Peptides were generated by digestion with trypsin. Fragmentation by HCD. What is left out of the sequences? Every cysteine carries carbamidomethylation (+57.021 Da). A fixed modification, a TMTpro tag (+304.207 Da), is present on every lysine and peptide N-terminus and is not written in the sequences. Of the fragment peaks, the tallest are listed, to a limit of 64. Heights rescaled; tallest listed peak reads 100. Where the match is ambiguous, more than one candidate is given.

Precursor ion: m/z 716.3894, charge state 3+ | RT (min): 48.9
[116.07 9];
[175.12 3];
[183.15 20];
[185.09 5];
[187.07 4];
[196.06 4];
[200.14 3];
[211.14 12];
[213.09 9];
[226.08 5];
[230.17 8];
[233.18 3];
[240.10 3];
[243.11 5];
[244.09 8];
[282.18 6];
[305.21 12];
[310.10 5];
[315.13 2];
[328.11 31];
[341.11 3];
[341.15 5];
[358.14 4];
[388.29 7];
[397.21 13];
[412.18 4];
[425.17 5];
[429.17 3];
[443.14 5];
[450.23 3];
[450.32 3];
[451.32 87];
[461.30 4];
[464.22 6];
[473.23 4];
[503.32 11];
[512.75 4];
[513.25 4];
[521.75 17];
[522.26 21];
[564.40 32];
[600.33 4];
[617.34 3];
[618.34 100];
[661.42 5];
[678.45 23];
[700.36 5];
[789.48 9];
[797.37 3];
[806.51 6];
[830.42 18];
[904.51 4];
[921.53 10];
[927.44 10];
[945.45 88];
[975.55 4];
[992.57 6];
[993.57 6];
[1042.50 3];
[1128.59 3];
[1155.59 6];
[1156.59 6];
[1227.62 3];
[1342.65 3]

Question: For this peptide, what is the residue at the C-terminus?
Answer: K, lysine.

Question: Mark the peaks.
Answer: 183.15 [int. PL-CO], 185.09 [int. DP-CO], 187.07 [int. AD], 211.14 [int. PL], 213.09 [int. DP], 243.11 [int. QN], 244.09 [int. DQ], 282.18 [int. PLA], 305.21 [tag ion], 315.13 [int. ADQ], 328.11 [int. DPD], 358.14 [int. DQN], 397.21 [int. DPLA], 425.17 [int. PDDP], 429.17 [int. ADQN], 443.14 [int. DPDD], 451.32 [y1], 503.32 [b2], 564.40 [y2], 600.33 [b3-H2O], 618.34 [b3], 661.42 [y3-NH3], 678.45 [y3], 789.48 [y4-NH3], 806.51 [y4], 830.42 [b5], 904.51 [y5-NH3], 921.53 [y5], 927.44 [b6-H2O], 945.45 [b6], 975.55 [y6-NH3], 992.57 [y6], 993.57 [y6 isotope], 1042.50 [b7], 1155.59 [b8], 1156.59 [b8 isotope]

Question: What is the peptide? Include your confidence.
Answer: PTDPDDPLADQNIK, very high